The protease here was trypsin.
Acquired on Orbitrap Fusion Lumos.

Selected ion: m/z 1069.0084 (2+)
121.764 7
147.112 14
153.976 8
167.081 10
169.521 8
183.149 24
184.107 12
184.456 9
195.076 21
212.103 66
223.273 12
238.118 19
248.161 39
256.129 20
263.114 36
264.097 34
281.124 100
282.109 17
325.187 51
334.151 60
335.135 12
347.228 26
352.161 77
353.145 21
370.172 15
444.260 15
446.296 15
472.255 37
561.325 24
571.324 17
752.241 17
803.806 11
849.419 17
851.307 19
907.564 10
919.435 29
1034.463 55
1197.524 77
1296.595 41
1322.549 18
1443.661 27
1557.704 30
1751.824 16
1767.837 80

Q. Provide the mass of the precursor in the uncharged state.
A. 2136.002 Da, calculated as (m/z − 1.00728) × 2.

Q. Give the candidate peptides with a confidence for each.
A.
1. NPSAPLNFVYDENDDVVTK (prob. 99%)

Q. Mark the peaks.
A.
147.112,y1
248.161,y2
347.228,y3
446.296,y4
561.325,y5
919.435,y8
1034.463,y9
1197.524,y10
1296.595,y11
1443.661,y12
1557.704,y13
1767.837,y15
212.103,b2
370.172,b4
195.076,b2-NH3
281.124,b3-H2O
282.109,b3-NH3
352.161,b4-H2O
353.145,b4-NH3
184.107,a2
238.118,internal PSA-H2O
256.129,internal PSA
325.187,internal PLN
472.255,internal PLNF
571.324,internal PLNFV

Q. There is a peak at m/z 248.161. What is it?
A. What appears at m/z 248.161 is y2, namely the last 2 residues (TK), charge 1+.

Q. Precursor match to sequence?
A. m/z (calc) = 1069.0078; error = +0.5 ppm.